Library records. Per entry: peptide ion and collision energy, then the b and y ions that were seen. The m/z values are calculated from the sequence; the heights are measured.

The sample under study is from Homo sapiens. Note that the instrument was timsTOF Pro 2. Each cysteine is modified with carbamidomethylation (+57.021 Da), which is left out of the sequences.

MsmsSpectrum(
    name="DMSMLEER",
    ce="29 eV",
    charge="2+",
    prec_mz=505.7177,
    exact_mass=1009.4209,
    mz_array=[247.075,304.162,334.107,433.204,465.147,546.288,677.329,764.361,895.401],
    intensity_array=[3,11,18,24,7,44,18,100,7],
    label=["b2","y2","b3","y3","b4","y4","y5","y6","y7"]
)

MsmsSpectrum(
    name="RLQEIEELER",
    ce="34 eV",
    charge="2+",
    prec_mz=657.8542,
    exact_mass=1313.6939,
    mz_array=[417.246,527.294,546.288,640.378,675.331,769.420,898.463,917.457,1045.516,1158.600],
    intensity_array=[36,67,98,100,16,20,67,17,33,34],
    label=["y3","b4","y4","b5","y5","b6","b7","y7","y8","y9"]
)

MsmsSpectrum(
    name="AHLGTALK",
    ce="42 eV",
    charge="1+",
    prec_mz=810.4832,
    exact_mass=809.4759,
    mz_array=[322.187,379.209,432.282,480.257,489.303,551.294,602.387,664.378,739.446],
    intensity_array=[62,42,15,41,100,58,73,38,17],
    label=["b3","b4","y4","b5","y5","b6","y6","b7","y7"]
)

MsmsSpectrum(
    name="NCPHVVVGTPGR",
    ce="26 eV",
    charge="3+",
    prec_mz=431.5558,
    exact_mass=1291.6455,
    mz_array=[255.100,275.081,304.634,329.193,354.168,430.241,432.213,461.267,487.262,509.193,509.793,586.331,589.809,608.261,685.399,707.329,784.468,806.398,863.419,921.526],
    intensity_array=[76,48,85,80,22,44,27,63,90,100,74,83,46,10,36,13,39,39,10,21],
    label=["b4^2","b2","b5^2","y3","b6^2","y4","b8^2","y9^2","y5","b4","y10^2","y6","y11^2","b5","y7","b6","y8","b7","b8","y9"]
)

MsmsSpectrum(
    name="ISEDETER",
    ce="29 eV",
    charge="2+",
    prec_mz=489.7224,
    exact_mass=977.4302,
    mz_array=[304.162,330.166,405.209,534.252,649.279,778.321,865.353],
    intensity_array=[55,84,67,29,48,29,100],
    label=["y2","b3","y3","y4","y5","y6","y7"]
)

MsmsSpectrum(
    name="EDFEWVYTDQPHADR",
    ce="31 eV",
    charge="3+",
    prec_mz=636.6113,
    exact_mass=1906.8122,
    mz_array=[245.077,361.183,392.145,419.694,470.218,498.242,521.188,551.749,595.295,601.283,694.323,707.267,723.353,758.844,774.326,806.336,838.380,939.428,969.399,1102.491],
    intensity_array=[46,30,39,19,38,21,25,93,71,100,38,17,15,38,20,14,25,26,11,26],
    label=["b2","y3","b3","y7^2","y8^2","y4","b4","y9^2","y5","y10^2","y11^2","b5","y6","y12^2","b12^2","b6","y7","y8","b7","y9"]
)

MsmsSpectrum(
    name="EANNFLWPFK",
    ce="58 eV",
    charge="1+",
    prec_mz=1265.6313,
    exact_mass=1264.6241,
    mz_array=[294.181,315.130,391.234,429.173,576.241,577.313,689.325,690.397,837.466,875.405,951.509,972.457,1065.552,1119.526],
    intensity_array=[8,36,51,37,83,100,75,24,8,50,31,19,35,18],
    label=["y2","b3","y3","b4","b5","y4","b6","y5","y6","b7","y7","b8","y8","b9"]
)

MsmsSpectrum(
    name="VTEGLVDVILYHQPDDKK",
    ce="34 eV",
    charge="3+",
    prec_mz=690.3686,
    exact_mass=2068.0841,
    mz_array=[275.208,387.187,390.235,434.220,500.271,505.262,515.751,572.293,599.340,602.314,628.835,670.366,678.370,714.367,730.373,734.396,735.883,785.417,813.435,841.959,867.432,870.470,934.991,985.515,1030.495,1143.579,1256.663],
    intensity_array=[53,33,9,48,38,26,100,47,30,59,82,49,43,35,44,11,75,45,47,38,27,38,50,38,27,10,22],
    label=["y2","b4","y3","y7^2","b5","y4","y8^2","y9^2","b6","y5","y10^2","b12^2","y11^2","b7","y6","b13^2","y12^2","y13^2","b8","y14^2","y7","y15^2","y16^2","y17^2","y8","y9","y10"]
)

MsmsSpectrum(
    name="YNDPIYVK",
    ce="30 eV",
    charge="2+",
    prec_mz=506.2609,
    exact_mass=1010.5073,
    mz_array=[246.181,278.114,393.140,409.245,490.193,522.329,603.277,619.381,734.408,766.341,848.451],
    intensity_array=[33,33,76,51,25,84,33,100,59,7,91],
    label=["y2","b2","b3","y3","b4","y4","b5","y5","y6","b6","y7"]
)

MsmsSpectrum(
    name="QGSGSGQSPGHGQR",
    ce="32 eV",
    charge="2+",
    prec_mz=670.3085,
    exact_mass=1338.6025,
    mz_array=[273.119,360.199,497.258,554.279,651.332,689.285,738.364,866.423,1010.476],
    intensity_array=[88,69,17,76,53,40,100,36,38],
    label=["b3","y3","y4","y5","y6","b8","y7","y8","y10"]
)

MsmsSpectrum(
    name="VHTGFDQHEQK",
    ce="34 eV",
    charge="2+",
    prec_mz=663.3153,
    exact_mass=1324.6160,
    mz_array=[237.135,338.182,541.273,542.272,657.299,669.331,784.358,785.358,922.417,931.427,988.448,1089.496],
    intensity_array=[97,81,86,17,59,16,54,46,62,57,19,100],
    label=["b2","b3","y4","b5","b6","y5","y6","b7","b8","y7","y8","y9"]
)

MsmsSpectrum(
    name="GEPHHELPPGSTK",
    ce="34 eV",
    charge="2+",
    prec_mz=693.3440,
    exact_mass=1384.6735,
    mz_array=[248.160,421.183,489.267,558.242,586.320,687.284,699.404,800.369,828.446,897.421,965.505,994.474],
    intensity_array=[89,93,61,75,75,100,20,67,41,77,36,16],
    label=["y2","b4","y5","b5","y6","b6","y7","b7","y8","b8","y9","b9"]
)

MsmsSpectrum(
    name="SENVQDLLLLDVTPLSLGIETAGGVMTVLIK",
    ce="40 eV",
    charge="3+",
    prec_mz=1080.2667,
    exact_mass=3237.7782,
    mz_array=[260.197,373.281,430.193,472.349,558.252,573.397,609.842,666.384,673.279,694.895,704.438,786.363,794.953,803.506,860.527,899.447,900.021,917.549,950.545,988.586,1012.531,1057.593,1089.634,1114.135,1125.615,1170.677,1218.676,1440.758],
    intensity_array=[15,56,51,15,31,38,100,43,37,78,37,57,79,15,38,18,63,68,76,35,35,15,34,99,54,76,15,34],
    label=["y2","y3","b4","y4","b5","y5","y12^2","y13^2","b6","y14^2","y6","b7","y16^2","y7","y8","b8","y18^2","y9","y19^2","y10","b9","y21^2","y11","y22^2","b10","y23^2","y12","b13"]
)

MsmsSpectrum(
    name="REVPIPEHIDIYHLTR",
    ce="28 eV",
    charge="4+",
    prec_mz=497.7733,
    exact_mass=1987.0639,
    mz_array=[276.167,286.151,345.190,385.219,389.251,401.732,459.246,479.759,482.272,515.788,526.310,584.317,593.814,595.356,648.838,650.356,689.373,697.365,731.888,753.907,802.457,821.452,917.484,1030.568],
    intensity_array=[20,12,28,100,42,62,26,34,5,38,58,36,44,76,38,27,36,29,33,14,26,12,19,7],
    label=["y2","b2","y5^2","b3","y3","y6^2","y7^2","b8^2","b4","y8^2","y4","y9^2","b10^2","b5","y10^2","b11^2","y5","y11^2","b12^2","y12^2","y6","b7","y7","y8"]
)